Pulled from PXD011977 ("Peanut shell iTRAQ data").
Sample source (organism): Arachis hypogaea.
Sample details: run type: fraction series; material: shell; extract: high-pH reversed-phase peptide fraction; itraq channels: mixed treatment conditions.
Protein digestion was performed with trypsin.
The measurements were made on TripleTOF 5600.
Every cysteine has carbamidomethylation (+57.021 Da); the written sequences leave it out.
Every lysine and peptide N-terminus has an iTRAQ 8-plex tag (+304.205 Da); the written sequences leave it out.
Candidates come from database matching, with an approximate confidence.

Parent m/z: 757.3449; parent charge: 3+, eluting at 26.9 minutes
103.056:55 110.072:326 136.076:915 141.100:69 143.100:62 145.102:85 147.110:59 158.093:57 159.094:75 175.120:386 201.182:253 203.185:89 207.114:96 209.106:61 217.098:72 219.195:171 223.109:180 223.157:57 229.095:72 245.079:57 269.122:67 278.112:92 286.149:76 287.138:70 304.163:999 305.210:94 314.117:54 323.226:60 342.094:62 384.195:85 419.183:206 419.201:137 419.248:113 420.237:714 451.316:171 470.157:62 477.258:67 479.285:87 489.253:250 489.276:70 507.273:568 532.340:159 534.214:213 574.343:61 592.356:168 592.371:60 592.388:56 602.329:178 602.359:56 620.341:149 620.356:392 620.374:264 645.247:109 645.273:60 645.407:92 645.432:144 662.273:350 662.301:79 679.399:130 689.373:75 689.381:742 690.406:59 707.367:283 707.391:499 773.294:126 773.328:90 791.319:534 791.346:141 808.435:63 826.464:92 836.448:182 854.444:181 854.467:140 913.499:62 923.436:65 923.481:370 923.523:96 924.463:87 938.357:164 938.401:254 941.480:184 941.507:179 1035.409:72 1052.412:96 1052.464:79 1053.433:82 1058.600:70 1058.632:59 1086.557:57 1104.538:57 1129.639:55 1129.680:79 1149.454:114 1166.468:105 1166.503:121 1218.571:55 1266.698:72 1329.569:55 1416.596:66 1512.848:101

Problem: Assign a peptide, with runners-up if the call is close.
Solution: DSLSFSYNNFEQDDER - high, 99%

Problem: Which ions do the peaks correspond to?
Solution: 136.08: Imm-Y | 158.09: y1-NH3 | 175.12: y1 | 229.10: internal NN | 278.11: internal YN | 286.15: y2-H2O | 287.14: y2-NH3 | 304.16: y2 | 305.21: cleaved tag | 419.18: y3 | 420.24: b1 | 479.29: a2 | 489.25: b2-H2O | 507.27: b2 | 534.21: y4 | 592.36: a3 | 620.36: b3 | 645.25: y5-NH3 | 662.27: y5 | 689.38: b4-H2O | 707.39: b4 | 773.29: y6-H2O | 773.33: y12-H2O(2+) | 791.32: y6 | 826.46: a5 | 836.45: b5-H2O | 854.47: b5 | 923.48: b6-H2O | 938.40: y7 | 941.48: b6 | 1035.41: y8-NH3 | 1052.41: y8 | 1086.56: b7-H2O | 1104.54: b7 | 1149.45: y9-NH3 | 1166.47: y9 | 1218.57: b8

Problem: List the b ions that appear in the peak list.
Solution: b1, b2, b3, b4, b5, b6, b7 and b8.

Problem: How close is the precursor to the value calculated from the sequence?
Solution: The theoretical value, m/z 757.3432, yields a relative error of +2.2 ppm.

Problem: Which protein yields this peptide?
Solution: Legume lectin domain-containing protein (Ahy_B09g098946, A0A444XSP8), residues 444 to 459 (other genes whose proteins hold it: 5).